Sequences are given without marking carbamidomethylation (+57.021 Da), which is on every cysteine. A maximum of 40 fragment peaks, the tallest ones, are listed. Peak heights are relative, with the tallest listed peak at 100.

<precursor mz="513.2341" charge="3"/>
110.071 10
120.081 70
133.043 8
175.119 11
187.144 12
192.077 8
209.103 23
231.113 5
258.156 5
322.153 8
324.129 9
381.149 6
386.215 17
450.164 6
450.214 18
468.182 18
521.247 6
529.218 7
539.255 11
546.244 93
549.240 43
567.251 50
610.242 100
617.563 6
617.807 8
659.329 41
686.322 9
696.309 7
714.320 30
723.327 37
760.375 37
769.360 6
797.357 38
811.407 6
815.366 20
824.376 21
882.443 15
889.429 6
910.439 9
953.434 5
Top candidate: AHDGSVFTLCQM(ox)R
Conf.: near certain
Molecular formula: C63H100N20O21S2
Monoisotopic mass: 1536.6813 Da
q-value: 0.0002
Observed mass: 1536.680 Da
Peaks accounted for:
110.071,immonium H
120.081,immonium F
133.043,immonium C(cam)
175.119,y1
209.103,b2
258.156,y2-CH4SO
322.153,y2
324.129,b3
381.149,b4
386.215,y3-CH4SO
450.214,y3
468.182,b5
539.255,a6
546.244,y4-CH4SO
549.240,b6-H2O
567.251,b6
610.242,y4
659.329,y5-CH4SO
686.322,a7
696.309,b7-H2O
714.320,b7
723.327,y5
760.375,y6-CH4SO
797.357,b8-H2O
815.366,b8
824.376,y6
910.439,b9-H2O
953.434,y7-H2O

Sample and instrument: Digestion: trypsin. Measurements were performed with Orbitrap Fusion Lumos as the instrument.